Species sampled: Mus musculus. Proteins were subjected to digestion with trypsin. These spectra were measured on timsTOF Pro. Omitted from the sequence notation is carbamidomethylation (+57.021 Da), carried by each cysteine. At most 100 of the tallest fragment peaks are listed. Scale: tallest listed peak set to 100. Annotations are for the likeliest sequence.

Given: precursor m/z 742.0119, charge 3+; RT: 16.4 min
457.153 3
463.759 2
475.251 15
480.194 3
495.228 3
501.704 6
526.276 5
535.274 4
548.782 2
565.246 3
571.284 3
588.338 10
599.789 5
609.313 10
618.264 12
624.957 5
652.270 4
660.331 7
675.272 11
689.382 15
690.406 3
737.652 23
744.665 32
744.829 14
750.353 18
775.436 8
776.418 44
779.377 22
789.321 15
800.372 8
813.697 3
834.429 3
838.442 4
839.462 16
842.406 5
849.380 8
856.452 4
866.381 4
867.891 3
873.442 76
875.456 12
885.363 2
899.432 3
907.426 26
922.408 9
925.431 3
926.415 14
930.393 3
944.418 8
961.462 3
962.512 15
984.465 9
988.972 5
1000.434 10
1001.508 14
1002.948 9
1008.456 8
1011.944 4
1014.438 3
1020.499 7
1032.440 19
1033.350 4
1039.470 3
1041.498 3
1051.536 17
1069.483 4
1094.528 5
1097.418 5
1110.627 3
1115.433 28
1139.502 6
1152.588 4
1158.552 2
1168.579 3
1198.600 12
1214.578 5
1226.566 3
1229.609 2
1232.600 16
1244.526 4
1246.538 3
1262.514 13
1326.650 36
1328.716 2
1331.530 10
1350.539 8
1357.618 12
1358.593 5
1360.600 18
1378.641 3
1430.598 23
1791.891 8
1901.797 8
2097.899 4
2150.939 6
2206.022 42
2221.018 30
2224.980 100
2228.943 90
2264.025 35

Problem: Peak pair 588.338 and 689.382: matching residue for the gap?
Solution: It works out to 101.044, which fits threonine (T) (residue mass 101.048).

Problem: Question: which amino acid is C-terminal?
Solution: Lysine [K].

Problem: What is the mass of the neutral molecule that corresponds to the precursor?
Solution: In daltons, 2223.014, from (m/z − 1.00728) × 3.

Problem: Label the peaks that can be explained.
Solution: 475.251 y5; 588.338 y6; 689.382 y7; 776.418 y8; 962.512 y10; 789.321 b6; 1000.434 b8; 1115.433 b9; 1262.514 b10; 675.272 b11 2+; 1039.470 b19 2+; 1097.418 b9-H2O; 1331.530 b11-H2O; 1430.598 b12-H2O; 866.381 b15-H2O 2+

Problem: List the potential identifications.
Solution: IRDCEDPNDFSVSTLSPSGK (99%)

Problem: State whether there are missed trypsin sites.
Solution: 1, namely after R2.

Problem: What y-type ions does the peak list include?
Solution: y5, y6, y7, y8 and y10.

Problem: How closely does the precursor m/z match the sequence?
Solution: Calc. m/z 742.0111, error +1.1 ppm.

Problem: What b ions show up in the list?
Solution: b6, b8, b9, b10, b11 and b19.